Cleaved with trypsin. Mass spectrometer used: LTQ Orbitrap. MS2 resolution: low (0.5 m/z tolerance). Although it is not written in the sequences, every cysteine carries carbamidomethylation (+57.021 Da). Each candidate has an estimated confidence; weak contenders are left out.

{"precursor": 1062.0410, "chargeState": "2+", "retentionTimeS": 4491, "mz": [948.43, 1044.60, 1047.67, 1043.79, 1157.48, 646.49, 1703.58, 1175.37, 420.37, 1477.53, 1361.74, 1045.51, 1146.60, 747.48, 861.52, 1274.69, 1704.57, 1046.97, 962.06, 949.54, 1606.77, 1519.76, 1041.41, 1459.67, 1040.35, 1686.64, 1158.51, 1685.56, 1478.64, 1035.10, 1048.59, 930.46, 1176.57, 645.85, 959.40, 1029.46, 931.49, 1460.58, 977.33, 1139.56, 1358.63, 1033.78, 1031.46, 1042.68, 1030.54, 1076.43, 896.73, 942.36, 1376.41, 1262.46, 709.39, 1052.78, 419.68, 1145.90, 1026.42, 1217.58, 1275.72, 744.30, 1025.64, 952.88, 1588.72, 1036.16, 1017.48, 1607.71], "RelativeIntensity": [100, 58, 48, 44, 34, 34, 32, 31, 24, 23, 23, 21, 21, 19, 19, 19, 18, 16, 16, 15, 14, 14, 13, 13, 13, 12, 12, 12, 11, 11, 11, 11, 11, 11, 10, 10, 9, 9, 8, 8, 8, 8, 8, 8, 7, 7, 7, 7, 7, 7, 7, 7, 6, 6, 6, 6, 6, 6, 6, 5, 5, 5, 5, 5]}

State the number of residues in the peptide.
The peptide has 22 residues.

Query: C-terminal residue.
It is lysine (K).

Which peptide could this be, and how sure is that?
SIMNASGTSGAVVSNTPEPGLK(+6.02) [confident, 99%]

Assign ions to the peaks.
420.37 (y4), 646.49 (y6), 747.48 (y7), 861.52 (y8), 948.43 (y9), 1047.67 (y10), 1146.60 (y11), 1217.58 (y12), 1274.69 (y13), 1361.74 (y14), 1519.76 (y16), 1606.77 (y17), 896.73 (y19^2+), 962.06 (y20^2+), 977.33 (b11), 1076.43 (b12), 1175.37 (b13), 1262.46 (b14), 1376.41 (b15), 1477.53 (b16), 1703.58 (b18), 930.46 (y9-H2O), 1029.46 (y10-H2O), 1588.72 (y17-H2O), 744.30 (b8-H2O), 959.40 (b11-H2O), 1157.48 (b13-H2O), 1358.63 (b15-H2O), 1459.67 (b16-H2O), 949.54 (y9 isotope), 1048.59 (y10 isotope), 1275.72 (y13 isotope), 1460.58 (b16-H2O isotope), 1478.64 (b16 isotope), 1607.71 (y17 isotope), 1704.57 (b18 isotope)

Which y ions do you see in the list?
y4, y6, y7, y8, y9, y10, y11, y12, y13, y14, y16, y17, y19 and y20.

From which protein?
Phosphopantothenoylcysteine decarboxylase subunit VHS3 (VHS3, Q08438), residues 65 to 86.

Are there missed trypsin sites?
Missed cleavages: none.